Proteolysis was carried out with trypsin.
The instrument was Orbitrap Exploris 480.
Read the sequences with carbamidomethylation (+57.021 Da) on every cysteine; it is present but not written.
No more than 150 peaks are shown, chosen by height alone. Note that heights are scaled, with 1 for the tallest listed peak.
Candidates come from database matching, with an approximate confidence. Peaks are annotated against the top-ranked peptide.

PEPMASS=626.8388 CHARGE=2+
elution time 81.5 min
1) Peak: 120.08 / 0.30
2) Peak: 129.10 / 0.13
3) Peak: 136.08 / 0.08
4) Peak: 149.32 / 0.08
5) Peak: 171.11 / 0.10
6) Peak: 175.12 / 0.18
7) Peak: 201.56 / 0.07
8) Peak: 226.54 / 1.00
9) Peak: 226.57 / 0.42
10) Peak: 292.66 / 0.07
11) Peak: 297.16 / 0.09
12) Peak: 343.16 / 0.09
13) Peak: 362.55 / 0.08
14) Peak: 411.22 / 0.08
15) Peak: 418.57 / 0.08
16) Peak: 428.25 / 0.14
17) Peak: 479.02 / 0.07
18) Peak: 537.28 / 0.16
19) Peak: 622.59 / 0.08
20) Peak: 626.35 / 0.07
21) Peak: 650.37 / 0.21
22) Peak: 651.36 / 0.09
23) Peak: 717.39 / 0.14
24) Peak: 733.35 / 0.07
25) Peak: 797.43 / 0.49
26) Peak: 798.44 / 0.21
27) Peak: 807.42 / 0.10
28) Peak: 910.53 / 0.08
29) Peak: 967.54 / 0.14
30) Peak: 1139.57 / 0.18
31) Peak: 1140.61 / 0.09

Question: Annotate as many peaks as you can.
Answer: 120.08 [imm. F], 171.11 [b2], 175.12 [y1], 343.16 [b4], 537.28 [y4], 650.37 [y5], 651.36 [y5+i], 797.43 [y6], 798.44 [y6+i], 967.54 [y8], 1139.57 [y10]

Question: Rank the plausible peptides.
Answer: LGDGLFLNTFR (0.99)